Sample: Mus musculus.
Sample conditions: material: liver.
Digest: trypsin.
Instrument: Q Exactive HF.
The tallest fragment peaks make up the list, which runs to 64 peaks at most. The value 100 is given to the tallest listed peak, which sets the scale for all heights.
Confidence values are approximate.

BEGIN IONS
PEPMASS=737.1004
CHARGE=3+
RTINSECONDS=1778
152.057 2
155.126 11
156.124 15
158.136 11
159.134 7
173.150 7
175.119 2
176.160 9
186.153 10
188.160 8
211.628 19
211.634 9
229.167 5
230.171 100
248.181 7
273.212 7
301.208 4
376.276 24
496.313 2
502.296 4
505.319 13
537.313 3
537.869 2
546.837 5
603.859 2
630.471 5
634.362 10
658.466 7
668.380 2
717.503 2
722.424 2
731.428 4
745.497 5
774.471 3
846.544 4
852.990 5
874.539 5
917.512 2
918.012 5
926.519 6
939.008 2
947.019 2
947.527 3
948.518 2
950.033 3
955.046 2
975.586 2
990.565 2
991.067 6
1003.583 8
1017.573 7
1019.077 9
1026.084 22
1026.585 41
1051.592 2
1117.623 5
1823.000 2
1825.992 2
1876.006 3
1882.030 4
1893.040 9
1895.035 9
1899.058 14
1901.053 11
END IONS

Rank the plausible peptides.
[TMT6plex]-AK[TMT6plex]SEENTK[TMT6plex]EEK[TMT6plex] (0.99)

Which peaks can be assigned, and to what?
230.171	intact tag
273.212	a1
301.208	b1
376.276	y1
496.313	y4++
502.296	b5++
505.319	y2
546.837	y5++
603.859	y6++
630.471	a2
634.362	y3
658.466	b2
668.380	y7++
717.503	a3
731.428	precursor-NH3+++
745.497	b3
846.544	a4
852.990	b9++
874.539	b4
917.512	b10++
955.046	y10++
975.586	a5
1003.583	b5
1117.623	b6